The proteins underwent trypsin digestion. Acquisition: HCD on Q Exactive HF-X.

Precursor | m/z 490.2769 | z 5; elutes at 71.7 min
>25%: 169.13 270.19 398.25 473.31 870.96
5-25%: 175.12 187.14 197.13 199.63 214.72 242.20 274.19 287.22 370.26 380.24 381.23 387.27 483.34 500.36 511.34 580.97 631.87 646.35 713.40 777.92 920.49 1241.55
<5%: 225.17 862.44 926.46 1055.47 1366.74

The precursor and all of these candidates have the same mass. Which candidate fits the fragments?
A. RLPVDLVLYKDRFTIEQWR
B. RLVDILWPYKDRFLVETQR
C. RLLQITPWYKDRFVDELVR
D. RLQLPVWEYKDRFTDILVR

RLQLPVWEYKDRFTDILVR (D).

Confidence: high
Assigned peaks: 169.13 [internal-PV-CO]; 175.12 [y1+]; 197.13 [internal-PV]; 199.63 [b3++]; 242.20 [a2+]; 270.19 [b2+]; 274.19 [y2+]; 370.26 [a3+]; 380.24 [b3-H2O+]; 381.23 [b3-NH3+]; 387.27 [y3+]; 398.25 [b3+]; 483.34 [a4+]; 500.36 [y4+]; 511.34 [b4+]; 580.97 [y13+++]; 631.87 [y10++]; 646.35 [y15+++]; 713.40 [y11++]; 777.92 [y12++]; 862.44 [y13-NH3++]; 870.96 [y13++]; 920.49 [y14++]